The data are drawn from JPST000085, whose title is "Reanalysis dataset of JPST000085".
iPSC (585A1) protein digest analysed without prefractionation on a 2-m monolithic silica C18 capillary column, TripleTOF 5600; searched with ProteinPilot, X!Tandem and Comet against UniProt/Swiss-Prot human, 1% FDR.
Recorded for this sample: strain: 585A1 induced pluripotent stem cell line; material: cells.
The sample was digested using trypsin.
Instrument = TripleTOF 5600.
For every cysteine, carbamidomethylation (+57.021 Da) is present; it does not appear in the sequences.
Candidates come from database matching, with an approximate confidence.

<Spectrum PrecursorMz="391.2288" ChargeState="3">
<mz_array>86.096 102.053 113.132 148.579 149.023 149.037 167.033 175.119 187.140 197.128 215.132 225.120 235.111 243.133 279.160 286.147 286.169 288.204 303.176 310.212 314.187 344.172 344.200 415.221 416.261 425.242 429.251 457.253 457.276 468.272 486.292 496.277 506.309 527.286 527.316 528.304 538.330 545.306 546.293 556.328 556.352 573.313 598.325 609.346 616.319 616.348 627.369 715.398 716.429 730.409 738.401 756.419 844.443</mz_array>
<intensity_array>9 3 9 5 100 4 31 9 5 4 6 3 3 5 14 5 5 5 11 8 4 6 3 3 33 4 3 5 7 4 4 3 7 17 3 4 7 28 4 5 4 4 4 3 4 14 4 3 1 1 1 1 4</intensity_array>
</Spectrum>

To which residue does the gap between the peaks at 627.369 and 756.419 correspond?
Spacing 129.050 -> glutamate (E), residue mass 129.043.

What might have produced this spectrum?
LTIEVAELQR
Certainty: 0.99

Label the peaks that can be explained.
175.12: y1 | 303.18: y2 | 416.26: y3 | 545.31: y4 | 616.35: y5 | 715.40: y6 | 844.44: y7 | 556.33: b5 | 627.37: b6 | 756.42: b7 | 286.15: y2-NH3 | 527.29: y4-H2O | 598.33: y5-H2O | 197.13: b2-H2O | 310.21: b3-H2O | 538.33: b5-H2O | 738.40: b7-H2O | 86.10: Imm-L/I

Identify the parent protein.
Cingulin-like protein 1 (CGNL1, Q0VF96), residues 619 to 628.

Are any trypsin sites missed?
It has none.